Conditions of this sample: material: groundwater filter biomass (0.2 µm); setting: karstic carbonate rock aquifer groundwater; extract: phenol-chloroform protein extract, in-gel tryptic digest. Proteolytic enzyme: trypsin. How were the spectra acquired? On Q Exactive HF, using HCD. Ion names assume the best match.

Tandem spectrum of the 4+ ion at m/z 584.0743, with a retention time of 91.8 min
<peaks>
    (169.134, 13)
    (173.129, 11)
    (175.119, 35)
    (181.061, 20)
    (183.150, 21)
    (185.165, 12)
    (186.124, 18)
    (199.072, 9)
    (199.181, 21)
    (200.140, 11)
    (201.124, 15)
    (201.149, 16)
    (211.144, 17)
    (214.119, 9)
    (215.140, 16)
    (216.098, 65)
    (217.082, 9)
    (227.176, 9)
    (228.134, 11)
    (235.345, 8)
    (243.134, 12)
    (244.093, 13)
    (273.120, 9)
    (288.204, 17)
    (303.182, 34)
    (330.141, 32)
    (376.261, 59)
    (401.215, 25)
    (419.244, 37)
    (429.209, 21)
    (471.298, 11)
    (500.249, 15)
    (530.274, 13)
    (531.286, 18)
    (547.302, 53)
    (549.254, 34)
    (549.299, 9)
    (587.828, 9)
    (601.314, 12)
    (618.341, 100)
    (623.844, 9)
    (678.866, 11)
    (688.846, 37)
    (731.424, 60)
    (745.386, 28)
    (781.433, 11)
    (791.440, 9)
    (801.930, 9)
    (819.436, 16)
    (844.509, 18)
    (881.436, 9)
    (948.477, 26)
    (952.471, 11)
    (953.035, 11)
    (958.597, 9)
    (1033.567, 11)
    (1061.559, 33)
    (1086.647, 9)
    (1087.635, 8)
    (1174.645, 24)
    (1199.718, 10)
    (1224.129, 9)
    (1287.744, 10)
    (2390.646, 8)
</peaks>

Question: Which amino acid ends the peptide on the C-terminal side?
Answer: Residue: arginine (R).

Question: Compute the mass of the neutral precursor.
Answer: Evaluating 4 × (m/z − 1.00728) gives 2332.268 Da.

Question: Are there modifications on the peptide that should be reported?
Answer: No, none to report.

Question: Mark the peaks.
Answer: 175.119 y1 +R; 288.204 y2 +L; 419.244 y3 +M; 547.302 y4 +Q; 618.341 y5 +A; 731.424 y6 +I; 844.509 y7 +I; 1199.718 y10 +IEI; 953.035 y16 2+; 216.098 b2 +SQ; 330.141 b3 +N; 429.209 b4 +V; 688.846 b12 2+; 745.386 b13 2+ +I; 801.930 b14 2+ +I; 530.274 y4-NH3; 601.314 y5-NH3; 199.072 b2-NH3; 401.215 a4; 183.150 PI-CO internal; 186.124 NV-CO internal; 199.181 II-CO internal; 211.144 PI internal; 214.119 NV internal; 215.140 IE-CO internal; 227.176 II internal; 243.134 IE internal

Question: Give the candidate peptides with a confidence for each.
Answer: SQNVPIDDKHIEIIIAQMLR
Posterior probability: 0.99
Alternatives: n/a

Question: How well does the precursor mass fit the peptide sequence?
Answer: The expected m/z is 584.0716, making the error +4.6 ppm.

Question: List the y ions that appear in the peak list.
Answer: y1, y2, y3, y4, y5, y6, y7, y10 and y16.

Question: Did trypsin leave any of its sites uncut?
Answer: No cut occurred after K9, so the count is 1.